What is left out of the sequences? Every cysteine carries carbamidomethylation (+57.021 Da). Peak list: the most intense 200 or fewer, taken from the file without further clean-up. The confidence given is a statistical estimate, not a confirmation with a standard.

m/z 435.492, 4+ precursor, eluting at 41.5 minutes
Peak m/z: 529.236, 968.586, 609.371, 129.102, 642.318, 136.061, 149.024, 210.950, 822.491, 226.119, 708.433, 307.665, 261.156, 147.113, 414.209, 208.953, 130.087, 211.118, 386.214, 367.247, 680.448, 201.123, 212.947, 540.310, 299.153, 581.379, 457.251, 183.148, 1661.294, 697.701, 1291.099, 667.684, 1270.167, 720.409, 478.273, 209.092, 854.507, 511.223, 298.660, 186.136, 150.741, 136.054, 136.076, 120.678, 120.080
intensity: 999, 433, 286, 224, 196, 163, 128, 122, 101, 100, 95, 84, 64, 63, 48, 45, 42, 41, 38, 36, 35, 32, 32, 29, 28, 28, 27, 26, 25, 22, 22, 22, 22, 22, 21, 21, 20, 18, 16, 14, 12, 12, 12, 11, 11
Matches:
#1 ARGEDIEPLRLEVNK (high, 90%)
Modified residues: none
Chemical formula: C74H127N23O25
Share of listed intensity explained: 66%
Cleavages seen: 6 of 14
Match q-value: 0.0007
Order not shown by the fragments: A1-E4, P8-V13
Annotation:
129.102 y1-18
130.087 y1-17
147.113 y1
211.118 b2-17
261.156 y2
367.247 int(PLR)
386.214 a4
414.209 b4
511.223 b5-18
529.236 b5
540.310 y9-18^2
609.371 int(PLRLE)
642.318 b6
854.507 y7-17
968.586 y8

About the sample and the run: Proteolysis was carried out with trypsin.